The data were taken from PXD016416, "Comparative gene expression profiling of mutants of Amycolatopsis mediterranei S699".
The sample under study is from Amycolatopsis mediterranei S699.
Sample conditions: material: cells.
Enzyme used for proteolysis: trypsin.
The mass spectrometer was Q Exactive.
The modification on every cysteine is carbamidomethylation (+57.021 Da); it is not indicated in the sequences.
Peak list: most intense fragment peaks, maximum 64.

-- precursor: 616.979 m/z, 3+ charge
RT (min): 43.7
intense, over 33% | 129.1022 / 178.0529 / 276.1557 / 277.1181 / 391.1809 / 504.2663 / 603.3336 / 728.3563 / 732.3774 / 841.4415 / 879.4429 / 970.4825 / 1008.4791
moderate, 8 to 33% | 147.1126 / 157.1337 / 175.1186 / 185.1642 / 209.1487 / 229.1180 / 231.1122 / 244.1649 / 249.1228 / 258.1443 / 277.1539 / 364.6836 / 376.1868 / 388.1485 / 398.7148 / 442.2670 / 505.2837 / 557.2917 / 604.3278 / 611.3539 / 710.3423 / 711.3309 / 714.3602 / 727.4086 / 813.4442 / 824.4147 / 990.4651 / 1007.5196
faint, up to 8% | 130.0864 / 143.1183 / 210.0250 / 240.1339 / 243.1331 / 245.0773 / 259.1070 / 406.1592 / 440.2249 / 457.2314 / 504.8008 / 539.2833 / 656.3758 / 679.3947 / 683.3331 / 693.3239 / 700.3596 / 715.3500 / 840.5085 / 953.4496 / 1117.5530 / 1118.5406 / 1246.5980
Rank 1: KLAEDNGLEFEVLDEK (confident, 99%)
Modified residues: none
Elemental formula: C81H129N19O30
Calculated mass: 1847.9153 Da
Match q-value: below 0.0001
Protein's organism: Amycolatopsis mediterranei
Neutral mass: 1847.915 Da
Stretches of unproven order: K1-E4, N6-G7
Ion assignments: 129.1022 = y(1)-18; 130.0864 = y(1)-17; 147.1126 = y(1); 229.1180 = EV internal; 243.1331 = LE internal; 245.0773 = ED internal; 249.1228 = EF-28 internal; 258.1443 = y(2)-18; 259.1070 = EF-18 internal; 276.1557 = y(2); 277.1181 = EF internal; 364.6836 = b(7)^2; 376.1868 = FEV internal; 388.1485 = EFE-18 internal; 391.1809 = y(3); 406.1592 = EFE internal; 440.2249 = y(7)^2; 442.2670 = b(4); 457.2314 = EVLD internal; 504.2663 = y(4); 539.2833 = b(5)-18; 557.2917 = b(5); 603.3336 = y(5); 700.3596 = a(7); 710.3423 = b(7)-18; 711.3309 = b(7)-17; 714.3602 = y(6)-18; 715.3500 = y(6)-17; 728.3563 = b(7); 732.3774 = y(6); 813.4442 = a(8); 824.4147 = b(8)-17; 841.4415 = b(8); 879.4429 = y(7); 953.4496 = b(9)-17; 970.4825 = b(9); 990.4651 = y(8)-18; 1008.4791 = y(8); 1117.5530 = b(10); 1246.5980 = b(11)